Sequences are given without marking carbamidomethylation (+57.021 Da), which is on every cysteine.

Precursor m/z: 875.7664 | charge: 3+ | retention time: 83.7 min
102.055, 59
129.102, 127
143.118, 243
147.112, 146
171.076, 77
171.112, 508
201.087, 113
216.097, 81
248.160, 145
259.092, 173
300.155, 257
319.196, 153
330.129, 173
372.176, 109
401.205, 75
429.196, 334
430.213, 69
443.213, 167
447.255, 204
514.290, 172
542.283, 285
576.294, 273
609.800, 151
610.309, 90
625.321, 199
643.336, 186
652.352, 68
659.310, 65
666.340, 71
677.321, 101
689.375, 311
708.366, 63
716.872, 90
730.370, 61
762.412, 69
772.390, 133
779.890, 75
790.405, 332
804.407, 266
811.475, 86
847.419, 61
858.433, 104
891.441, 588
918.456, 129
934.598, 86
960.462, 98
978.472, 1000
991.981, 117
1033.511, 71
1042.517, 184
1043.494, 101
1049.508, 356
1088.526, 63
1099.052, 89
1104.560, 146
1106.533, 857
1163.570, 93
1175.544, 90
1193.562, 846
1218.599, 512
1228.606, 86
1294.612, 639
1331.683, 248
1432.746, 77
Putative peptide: VAEELTFGKENITSGASSDIEQATK - 0.99
Mods: none
Molecular formula: C111H181N29O44
Explained intensity: 91%
Cleavages seen: 22 of 24
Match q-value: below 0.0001
Measured neutral mass: 2624.277 Da
Residues whose order the peaks leave open: V1-A2, K9-E10
Fragment matches: 102.055 immonium E | 129.102 y(1)-H2O+ | 143.118 a(2)+ | 147.112 y(1)+ | 171.112 b(2)+ | 201.087 internal AE | 216.097 internal SGA | 248.160 y(2)+ | 259.092 internal EE | 300.155 b(3)+ | 319.196 y(3)+ | 330.129 internal AEE | 372.176 internal EEL | 401.205 a(4)+ | 429.196 b(4)+ | 443.213 internal AEEL | 447.255 y(4)+ | 514.290 a(5)+ | 542.283 b(5)+ | 576.294 y(5)+ | 609.800 b(11)++ | 625.321 b(6)-H2O+ | 643.336 b(6)+ | 666.340 b(12)++ | 689.375 y(6)+ | 716.872 b(13)++ | 772.390 b(7)-H2O+ | 779.890 b(15)-H2O++ | 790.405 b(7)+ | 804.407 y(7)+ | 847.419 b(8)+ | 891.441 y(8)+ | 918.456 y(18)++ | 960.462 y(9)-H2O+ | 978.472 y(9)+ | 991.981 y(19)++ | 1033.511 y(20)-H2O++ | 1042.517 y(20)++ | 1049.508 y(10)+ | 1088.526 y(11)-H2O+ | 1099.052 y(21)++ | 1104.560 b(10)+ | 1106.533 y(11)+ | 1163.570 y(22)++ | 1175.544 y(12)-H2O+ | 1193.562 y(12)+ | 1218.599 b(11)+ | 1294.612 y(13)+ | 1331.683 b(12)+ | 1432.746 b(13)+

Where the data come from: Protease used: trypsin. MS2 spectra: HCD, acquired on Orbitrap Exploris 480.